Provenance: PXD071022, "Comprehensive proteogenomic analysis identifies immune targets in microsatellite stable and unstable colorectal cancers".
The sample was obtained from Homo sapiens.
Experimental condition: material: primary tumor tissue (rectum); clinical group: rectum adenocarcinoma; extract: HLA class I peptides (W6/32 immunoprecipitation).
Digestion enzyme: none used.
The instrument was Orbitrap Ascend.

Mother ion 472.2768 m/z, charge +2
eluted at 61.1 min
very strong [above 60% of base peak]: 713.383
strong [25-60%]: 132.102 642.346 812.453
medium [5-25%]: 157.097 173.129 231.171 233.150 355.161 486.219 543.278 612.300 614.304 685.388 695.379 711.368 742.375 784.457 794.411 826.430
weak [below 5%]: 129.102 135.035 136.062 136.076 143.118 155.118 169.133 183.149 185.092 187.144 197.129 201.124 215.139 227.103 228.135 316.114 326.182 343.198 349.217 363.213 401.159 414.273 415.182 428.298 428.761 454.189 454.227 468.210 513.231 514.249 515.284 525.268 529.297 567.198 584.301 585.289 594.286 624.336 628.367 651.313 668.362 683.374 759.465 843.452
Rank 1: SPDSVKVVI, strong, 95%
Mods: none
Calculated monoisotopic mass: 942.5386 Da
Precursor error: +0.5 ppm
Share of listed intensity explained: 48%
Cleavages seen: 5 of 8
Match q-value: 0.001
Protein's organism: Homo sapiens
Order not shown by the fragments: D3-V5, K6-V7
Ions assigned: 132.10 = y1, 157.10 = a2, 185.09 = b2, 231.17 = y2, 414.27 = internal-SVKV, 428.76 = y8^2, 468.21 = b5-H2O, 486.22 = b5, 685.39 = a7, 695.38 = b7-H2O, 713.38 = b7, 759.47 = y7, 784.46 = a8, 812.45 = b8